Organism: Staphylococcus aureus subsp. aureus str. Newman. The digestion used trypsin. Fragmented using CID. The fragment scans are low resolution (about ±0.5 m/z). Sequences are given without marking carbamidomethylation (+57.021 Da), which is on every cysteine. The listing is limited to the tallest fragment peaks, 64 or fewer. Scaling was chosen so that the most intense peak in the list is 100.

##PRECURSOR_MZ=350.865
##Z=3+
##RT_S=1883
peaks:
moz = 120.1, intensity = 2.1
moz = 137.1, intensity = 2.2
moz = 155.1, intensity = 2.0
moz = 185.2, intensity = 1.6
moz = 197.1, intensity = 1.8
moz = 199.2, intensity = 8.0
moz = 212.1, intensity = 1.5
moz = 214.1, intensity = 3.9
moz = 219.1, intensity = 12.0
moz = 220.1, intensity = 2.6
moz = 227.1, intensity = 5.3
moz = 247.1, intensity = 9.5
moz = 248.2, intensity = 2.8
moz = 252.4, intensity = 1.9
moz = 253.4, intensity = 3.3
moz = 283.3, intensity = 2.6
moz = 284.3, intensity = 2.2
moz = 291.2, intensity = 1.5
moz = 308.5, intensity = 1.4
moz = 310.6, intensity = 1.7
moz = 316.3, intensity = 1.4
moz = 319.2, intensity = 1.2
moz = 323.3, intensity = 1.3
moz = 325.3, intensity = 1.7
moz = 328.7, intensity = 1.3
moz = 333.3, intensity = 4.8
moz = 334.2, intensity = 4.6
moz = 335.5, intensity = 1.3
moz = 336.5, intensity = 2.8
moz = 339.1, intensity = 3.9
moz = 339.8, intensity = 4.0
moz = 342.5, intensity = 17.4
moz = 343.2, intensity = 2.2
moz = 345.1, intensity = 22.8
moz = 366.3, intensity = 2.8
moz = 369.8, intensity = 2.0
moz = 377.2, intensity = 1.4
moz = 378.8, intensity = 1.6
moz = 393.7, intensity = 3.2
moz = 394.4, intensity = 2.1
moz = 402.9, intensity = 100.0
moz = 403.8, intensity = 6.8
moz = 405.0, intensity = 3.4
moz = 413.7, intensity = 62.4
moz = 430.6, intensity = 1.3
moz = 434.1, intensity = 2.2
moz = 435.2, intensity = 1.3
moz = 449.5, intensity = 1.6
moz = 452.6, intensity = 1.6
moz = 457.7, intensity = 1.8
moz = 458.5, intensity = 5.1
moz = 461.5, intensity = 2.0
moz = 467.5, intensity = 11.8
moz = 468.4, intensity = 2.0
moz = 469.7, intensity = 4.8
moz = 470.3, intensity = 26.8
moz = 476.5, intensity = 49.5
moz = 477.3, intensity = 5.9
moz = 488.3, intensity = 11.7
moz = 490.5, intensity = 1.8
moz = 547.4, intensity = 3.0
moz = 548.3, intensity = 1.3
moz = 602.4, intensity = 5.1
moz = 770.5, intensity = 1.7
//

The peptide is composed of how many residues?
9 residues.

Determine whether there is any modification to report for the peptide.
Yes. Modification list: a heavy SILAC label on K9.

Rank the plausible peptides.
VFSTLHPNK[+8.0142]
Confidence in the match: near certain, 98%
Lower-ranked matches: none close

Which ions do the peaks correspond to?
366.3 [y_3]; 402.9 [y_7^2]; 476.5 [y_8^2]; 247.1 [b_2]; 467.5 [y_8-18^2]; 219.1 [a_2]; 345.1 [precursor-18^3]; 120.1 [F immonium]

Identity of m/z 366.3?
m/z 366.3 corresponds to y_3, i.e. the last 3 residues (PNK), charge 1+.

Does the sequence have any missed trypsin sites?
Zero.

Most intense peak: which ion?
The peak at m/z 402.9 belongs to y_7^2, i.e. the last 7 residues (STLHPNK), charge 2+.